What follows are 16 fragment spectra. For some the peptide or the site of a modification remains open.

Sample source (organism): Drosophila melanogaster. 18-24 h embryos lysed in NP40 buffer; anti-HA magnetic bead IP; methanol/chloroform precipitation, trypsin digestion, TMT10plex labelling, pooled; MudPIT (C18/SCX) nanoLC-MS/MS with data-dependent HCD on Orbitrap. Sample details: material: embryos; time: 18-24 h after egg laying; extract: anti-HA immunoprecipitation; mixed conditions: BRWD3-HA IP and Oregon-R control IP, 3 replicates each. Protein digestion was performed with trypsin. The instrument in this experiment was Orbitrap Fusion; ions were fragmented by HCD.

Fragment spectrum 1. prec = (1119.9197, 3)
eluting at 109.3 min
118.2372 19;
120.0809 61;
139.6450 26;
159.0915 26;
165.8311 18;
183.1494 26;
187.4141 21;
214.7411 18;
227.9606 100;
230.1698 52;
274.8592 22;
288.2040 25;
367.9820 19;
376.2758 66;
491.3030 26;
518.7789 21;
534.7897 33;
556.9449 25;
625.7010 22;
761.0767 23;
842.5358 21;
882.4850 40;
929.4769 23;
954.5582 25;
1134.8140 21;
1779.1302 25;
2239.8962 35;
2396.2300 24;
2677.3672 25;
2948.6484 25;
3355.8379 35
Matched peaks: -
Best hit: no confident match

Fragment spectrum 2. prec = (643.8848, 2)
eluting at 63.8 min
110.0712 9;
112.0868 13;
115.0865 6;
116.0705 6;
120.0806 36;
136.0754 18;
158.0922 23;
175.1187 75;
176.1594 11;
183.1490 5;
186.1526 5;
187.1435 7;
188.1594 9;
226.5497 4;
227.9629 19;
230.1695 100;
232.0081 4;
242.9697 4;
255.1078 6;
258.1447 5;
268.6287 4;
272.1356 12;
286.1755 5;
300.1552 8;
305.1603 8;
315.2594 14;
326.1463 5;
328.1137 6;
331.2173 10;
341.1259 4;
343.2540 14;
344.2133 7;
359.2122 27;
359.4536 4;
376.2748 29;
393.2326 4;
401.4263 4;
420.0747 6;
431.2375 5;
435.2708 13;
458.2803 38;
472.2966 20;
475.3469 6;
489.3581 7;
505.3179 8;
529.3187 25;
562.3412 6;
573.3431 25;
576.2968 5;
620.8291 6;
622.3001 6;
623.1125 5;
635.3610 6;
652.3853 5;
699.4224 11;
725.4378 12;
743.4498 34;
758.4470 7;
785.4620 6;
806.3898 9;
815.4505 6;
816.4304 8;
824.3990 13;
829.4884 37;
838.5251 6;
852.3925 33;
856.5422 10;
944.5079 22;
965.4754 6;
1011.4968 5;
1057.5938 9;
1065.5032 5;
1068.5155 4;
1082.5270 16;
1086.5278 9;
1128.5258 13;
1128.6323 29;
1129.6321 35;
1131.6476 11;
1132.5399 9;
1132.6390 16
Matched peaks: 112.0868 = R-NH3 immonium, 158.0922 = y1-NH3, 175.1187 = y1, 230.1695 = whole tag, 272.1356 = y2-NH3, 286.1755 = internal-ALT, 300.1552 = internal-DAL, 315.2594 = a1, 343.2540 = b1, 431.2375 = y4, 458.2803 = b2, 529.3187 = b3, 725.4378 = b5-H2O, 743.4498 = b5, 758.4470 = y7, 829.4884 = y8, 838.5251 = b6-H2O, 944.5079 = y9
Best hit: (tmt)-IDALTIAANR, 90%
Chemical formula: C53[13C]4H100N15[15N]O17 | Monoisotopic mass: 1285.7557 Da | Intensity explained: 41% | Bond coverage: 6 of 9

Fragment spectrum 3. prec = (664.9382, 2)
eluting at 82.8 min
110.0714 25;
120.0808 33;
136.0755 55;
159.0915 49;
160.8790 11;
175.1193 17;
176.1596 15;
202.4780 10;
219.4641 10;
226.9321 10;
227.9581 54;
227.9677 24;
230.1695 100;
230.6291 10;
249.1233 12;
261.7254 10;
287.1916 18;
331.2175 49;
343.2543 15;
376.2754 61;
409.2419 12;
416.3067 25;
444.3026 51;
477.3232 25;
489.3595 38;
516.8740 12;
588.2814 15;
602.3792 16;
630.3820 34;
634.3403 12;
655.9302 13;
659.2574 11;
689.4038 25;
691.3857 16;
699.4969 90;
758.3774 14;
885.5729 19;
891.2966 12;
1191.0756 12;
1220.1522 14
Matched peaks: 159.0915 = W immonium, 230.1695 = whole tag, 331.2175 = b1, 376.2754 = y1, 416.3067 = a2, 444.3026 = b2, 489.3595 = y2, 630.3820 = b3, 655.9302 = parent-H2O++, 699.4969 = y4, 885.5729 = y5
Best hit: (tmt)-TIWPILK(tmt), 65%; alternatively another sequence or form, 35%

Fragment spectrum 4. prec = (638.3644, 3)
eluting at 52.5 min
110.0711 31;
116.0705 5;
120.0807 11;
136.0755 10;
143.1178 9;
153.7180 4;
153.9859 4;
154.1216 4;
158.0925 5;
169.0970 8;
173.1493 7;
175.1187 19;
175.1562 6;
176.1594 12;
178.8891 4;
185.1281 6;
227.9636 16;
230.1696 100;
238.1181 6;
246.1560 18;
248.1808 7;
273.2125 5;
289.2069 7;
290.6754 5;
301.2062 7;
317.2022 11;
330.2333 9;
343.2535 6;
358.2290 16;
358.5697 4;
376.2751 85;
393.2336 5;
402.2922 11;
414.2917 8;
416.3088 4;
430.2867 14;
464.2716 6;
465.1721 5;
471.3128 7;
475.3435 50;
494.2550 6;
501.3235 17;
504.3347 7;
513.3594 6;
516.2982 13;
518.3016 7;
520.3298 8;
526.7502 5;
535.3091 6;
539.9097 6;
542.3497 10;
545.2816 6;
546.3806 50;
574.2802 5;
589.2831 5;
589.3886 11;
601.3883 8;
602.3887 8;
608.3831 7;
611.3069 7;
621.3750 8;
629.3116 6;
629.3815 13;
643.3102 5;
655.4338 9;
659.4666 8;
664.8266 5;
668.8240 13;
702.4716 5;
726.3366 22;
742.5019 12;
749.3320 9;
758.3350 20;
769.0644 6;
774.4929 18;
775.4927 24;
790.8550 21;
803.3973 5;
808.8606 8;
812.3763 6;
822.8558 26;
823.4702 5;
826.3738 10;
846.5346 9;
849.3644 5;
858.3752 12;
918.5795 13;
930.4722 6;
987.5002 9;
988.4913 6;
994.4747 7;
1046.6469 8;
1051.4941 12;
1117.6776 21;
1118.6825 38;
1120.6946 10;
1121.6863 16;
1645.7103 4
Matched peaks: -
Best hit: no reliable match

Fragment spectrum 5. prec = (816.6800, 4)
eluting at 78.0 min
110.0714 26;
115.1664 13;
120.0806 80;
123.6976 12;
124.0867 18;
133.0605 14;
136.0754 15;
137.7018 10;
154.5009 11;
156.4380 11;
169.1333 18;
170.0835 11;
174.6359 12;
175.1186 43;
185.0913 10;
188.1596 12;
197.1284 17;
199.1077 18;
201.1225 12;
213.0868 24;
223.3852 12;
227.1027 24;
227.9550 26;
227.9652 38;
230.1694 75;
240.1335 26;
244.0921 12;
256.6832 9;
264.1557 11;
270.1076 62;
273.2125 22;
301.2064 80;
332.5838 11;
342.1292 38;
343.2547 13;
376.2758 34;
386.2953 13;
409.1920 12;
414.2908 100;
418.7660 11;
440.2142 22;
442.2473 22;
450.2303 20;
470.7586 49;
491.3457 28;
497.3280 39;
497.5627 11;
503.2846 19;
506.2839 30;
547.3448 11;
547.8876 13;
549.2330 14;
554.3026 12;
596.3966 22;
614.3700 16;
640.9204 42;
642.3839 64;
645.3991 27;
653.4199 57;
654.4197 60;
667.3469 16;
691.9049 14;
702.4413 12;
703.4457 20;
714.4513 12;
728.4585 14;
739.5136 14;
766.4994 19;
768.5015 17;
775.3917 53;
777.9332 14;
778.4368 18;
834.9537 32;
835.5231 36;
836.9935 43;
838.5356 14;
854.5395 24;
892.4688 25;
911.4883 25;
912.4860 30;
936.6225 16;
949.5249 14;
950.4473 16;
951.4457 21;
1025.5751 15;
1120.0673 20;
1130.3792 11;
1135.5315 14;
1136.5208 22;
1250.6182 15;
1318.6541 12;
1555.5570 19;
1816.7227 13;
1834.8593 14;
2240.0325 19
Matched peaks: -
Best hit: none found

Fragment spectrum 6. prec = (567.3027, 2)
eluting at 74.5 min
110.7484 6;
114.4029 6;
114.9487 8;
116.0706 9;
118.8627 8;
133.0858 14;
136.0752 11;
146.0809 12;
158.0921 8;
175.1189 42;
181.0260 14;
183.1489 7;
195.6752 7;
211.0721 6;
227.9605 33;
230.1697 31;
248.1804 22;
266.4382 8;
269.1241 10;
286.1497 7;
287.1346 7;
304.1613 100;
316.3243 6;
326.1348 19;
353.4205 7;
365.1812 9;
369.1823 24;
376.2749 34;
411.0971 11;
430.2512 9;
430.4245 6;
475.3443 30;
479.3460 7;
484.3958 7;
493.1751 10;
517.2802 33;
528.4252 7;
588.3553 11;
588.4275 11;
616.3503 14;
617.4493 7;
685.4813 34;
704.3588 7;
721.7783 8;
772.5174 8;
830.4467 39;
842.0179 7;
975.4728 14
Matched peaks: 158.0921 = y1-NH3, 175.1189 = y1, 230.1697 = whole tag, 286.1497 = y2-H2O, 287.1346 = y2-NH3, 304.1613 = y2, 430.2512 = b2, 517.2802 = b3, 588.3553 = a4, 616.3503 = b4, 704.3588 = y6, 830.4467 = b6
Best hit: (tmt)-EASVVDER, 75%; alternatively another sequence or form, 25%

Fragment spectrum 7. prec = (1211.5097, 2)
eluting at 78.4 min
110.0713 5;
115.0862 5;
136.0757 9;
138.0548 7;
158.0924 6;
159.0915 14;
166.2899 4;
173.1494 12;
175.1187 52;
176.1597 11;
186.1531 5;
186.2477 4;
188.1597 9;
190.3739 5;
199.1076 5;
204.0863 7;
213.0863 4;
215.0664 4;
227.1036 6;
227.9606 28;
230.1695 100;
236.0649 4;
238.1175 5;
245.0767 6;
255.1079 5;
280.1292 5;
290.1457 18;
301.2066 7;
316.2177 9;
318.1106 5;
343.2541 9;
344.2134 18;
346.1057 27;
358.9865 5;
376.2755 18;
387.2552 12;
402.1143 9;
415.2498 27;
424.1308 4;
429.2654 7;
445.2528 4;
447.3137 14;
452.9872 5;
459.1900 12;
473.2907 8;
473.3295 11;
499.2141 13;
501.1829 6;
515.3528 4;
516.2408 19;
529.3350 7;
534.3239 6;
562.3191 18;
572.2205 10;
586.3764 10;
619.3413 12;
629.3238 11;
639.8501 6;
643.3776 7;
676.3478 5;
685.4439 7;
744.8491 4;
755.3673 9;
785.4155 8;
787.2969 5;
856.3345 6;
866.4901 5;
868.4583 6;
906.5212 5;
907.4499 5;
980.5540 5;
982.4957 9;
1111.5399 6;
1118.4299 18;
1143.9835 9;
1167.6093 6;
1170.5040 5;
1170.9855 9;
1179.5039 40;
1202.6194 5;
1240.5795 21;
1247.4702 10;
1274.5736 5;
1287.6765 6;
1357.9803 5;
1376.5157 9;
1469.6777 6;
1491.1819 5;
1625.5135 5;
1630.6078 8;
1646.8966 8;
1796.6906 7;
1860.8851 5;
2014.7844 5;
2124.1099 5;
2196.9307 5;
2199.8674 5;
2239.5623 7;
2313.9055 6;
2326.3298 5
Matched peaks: -
Best hit: no peptide assigned

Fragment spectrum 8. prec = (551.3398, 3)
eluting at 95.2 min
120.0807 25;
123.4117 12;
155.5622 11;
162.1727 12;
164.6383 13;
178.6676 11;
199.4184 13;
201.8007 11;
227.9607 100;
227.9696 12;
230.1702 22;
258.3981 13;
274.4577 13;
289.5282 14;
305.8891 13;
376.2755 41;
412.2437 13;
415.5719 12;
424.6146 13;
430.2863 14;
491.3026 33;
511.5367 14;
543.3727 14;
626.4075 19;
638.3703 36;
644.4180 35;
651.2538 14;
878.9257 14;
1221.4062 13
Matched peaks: 120.0807 = F immonium, 230.1702 = whole tag, 376.2755 = y1, 430.2863 = b2, 491.3026 = y2, 543.3727 = b3, 626.4075 = b4-H2O, 638.3703 = y3, 644.4180 = b4
Best hit: (tmt)-LSLTVASLFDK(tmt), 95%
Chemical formula: C71[13C]8H132N14[15N]2O21 | Monoisotopic mass: 1650.9962 Da | Intensity explained: 41% | Bond coverage: 6 of 10

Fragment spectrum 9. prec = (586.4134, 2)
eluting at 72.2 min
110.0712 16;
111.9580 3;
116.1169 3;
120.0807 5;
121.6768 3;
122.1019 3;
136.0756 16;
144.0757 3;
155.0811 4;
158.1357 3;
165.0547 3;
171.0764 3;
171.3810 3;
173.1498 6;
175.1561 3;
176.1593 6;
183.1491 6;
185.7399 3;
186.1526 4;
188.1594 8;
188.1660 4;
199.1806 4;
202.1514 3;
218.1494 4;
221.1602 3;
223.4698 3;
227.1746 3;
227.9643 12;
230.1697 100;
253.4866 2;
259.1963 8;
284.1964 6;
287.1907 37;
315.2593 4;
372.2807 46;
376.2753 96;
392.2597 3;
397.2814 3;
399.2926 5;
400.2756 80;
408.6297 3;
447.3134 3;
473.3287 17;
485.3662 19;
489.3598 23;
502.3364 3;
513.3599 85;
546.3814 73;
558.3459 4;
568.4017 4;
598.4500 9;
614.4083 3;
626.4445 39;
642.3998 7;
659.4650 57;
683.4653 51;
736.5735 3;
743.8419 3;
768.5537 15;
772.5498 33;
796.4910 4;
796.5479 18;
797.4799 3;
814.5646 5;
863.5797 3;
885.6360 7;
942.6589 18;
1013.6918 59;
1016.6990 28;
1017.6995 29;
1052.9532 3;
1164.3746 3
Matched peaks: 199.1806 = internal-II-CO, 227.1746 = internal-II, 230.1697 = whole tag, 259.1963 = a1, 284.1964 = internal-ILG, 287.1907 = b1, 372.2807 = a2, 376.2753 = y1, 397.2814 = internal-IILG, 400.2756 = b2, 485.3662 = a3, 489.3598 = y2, 513.3599 = b3, 546.3814 = y3, 598.4500 = a4, 626.4445 = b4, 659.4650 = y4, 683.4653 = b5, 768.5537 = a6, 772.5498 = y5, 796.5479 = b6, 885.6360 = y6
Best hit: (tmt)-GIILGIK(tmt), 85%; alternatively another sequence or form, 15%
Chemical formula: C50[13C]8H104N10[15N]2O12 | Monoisotopic mass: 1170.8106 Da | Intensity explained: 70% | Bond coverage: 6 of 6

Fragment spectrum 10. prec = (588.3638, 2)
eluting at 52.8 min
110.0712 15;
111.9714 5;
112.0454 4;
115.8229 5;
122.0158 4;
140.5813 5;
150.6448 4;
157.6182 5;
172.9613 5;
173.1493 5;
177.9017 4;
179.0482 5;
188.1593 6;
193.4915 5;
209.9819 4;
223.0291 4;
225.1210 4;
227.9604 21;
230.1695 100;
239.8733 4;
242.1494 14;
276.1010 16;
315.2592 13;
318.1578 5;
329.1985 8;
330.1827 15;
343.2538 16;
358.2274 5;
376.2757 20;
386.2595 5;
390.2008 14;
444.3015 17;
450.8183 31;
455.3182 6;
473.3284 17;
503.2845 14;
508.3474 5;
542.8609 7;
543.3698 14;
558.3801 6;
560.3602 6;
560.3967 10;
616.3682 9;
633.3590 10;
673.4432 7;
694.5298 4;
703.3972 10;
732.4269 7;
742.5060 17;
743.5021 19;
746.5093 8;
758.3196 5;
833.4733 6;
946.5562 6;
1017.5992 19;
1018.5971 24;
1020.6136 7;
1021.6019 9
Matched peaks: -
Best hit: unknown

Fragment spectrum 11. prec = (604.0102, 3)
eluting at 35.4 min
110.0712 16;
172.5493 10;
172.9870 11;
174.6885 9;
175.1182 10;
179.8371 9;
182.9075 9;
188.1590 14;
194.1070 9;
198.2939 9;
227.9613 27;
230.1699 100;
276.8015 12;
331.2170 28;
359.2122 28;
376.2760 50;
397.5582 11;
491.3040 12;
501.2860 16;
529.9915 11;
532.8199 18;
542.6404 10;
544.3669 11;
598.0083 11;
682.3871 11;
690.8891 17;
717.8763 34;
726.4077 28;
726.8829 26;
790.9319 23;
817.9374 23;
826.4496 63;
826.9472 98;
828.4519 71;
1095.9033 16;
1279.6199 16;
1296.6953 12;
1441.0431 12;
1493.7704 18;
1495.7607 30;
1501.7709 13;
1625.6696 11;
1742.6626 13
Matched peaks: 230.1699 = whole tag, 331.2170 = a1, 359.2122 = b1, 376.2760 = y1, 491.3040 = y2, 501.2860 = b3, 532.8199 = y5++, 598.0083 = parent-H2O+++, 690.8891 = y9++, 717.8763 = b10++, 726.4077 = y10++
Best hit: (tmt)-EAAGTSSEK(tmt)DK(tmt), 90%
Chemical formula: C68[13C]12H135N16[15N]3O27 | Monoisotopic mass: 1809.0088 Da | Intensity explained: 35% | Bond coverage: 6 of 10

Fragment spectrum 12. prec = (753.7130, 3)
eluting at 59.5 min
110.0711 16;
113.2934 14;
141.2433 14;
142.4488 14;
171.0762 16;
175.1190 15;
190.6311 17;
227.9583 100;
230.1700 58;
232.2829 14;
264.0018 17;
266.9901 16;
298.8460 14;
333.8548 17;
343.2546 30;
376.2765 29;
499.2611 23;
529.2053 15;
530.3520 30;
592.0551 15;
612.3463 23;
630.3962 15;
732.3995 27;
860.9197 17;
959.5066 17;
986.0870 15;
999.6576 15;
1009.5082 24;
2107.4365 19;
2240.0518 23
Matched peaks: -
Best hit: unknown

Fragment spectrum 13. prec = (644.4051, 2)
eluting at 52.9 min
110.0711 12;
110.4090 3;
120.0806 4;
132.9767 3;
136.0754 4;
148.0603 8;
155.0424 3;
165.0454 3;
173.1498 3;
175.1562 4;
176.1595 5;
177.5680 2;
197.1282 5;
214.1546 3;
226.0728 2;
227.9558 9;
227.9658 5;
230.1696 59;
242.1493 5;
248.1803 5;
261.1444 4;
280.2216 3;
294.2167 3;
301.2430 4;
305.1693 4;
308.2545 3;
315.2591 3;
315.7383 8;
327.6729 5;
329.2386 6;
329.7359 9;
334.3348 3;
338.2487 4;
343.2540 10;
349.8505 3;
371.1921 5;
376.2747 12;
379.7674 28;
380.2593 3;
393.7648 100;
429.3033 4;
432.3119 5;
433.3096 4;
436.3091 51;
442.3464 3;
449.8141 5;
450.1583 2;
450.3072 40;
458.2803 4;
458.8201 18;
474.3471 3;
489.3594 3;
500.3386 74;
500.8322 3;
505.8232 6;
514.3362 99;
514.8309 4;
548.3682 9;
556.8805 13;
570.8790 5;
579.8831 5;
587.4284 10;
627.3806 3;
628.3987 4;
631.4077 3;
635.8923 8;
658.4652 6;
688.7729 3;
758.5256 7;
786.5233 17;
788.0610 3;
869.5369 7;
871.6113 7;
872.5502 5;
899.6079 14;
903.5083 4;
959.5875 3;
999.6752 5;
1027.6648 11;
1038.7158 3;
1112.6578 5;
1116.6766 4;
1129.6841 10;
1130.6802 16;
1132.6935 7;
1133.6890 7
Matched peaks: -
Best hit: none found

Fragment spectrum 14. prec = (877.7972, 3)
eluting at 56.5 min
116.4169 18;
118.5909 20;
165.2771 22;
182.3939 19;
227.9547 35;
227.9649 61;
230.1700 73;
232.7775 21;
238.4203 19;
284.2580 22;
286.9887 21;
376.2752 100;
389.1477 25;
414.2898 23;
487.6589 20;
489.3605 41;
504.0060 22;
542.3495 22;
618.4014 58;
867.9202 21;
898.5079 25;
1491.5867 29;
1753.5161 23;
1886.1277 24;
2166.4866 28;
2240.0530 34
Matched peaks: -
Best hit: no confident match

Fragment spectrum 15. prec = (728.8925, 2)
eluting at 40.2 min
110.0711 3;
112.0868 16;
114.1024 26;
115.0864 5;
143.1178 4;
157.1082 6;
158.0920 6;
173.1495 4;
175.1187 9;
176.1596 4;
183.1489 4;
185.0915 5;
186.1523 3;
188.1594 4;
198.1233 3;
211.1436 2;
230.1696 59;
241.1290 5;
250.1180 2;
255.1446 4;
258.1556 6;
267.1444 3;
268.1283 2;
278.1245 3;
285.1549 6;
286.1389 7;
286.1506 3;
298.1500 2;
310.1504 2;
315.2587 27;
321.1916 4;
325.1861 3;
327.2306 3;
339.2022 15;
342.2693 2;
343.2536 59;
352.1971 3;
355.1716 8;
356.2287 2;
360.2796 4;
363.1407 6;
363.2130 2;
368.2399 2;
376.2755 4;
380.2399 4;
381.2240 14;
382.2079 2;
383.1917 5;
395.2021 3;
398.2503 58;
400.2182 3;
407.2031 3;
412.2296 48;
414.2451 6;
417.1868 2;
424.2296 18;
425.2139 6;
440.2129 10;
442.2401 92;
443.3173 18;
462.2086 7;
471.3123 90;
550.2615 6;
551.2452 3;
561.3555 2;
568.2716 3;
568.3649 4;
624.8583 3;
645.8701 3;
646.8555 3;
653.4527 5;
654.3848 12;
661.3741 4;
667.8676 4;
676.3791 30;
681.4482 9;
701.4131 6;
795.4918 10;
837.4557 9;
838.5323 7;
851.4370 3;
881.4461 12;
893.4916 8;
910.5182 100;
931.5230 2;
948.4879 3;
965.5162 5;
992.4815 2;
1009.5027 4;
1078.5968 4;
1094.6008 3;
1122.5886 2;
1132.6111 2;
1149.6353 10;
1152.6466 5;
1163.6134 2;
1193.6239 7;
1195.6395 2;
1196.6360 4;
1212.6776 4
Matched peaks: -
Best hit: not identified

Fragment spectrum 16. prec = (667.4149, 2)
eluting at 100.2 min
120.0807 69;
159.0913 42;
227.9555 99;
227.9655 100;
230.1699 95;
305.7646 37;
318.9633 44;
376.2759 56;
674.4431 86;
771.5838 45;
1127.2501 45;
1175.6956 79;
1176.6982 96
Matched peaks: -
Best hit: unassigned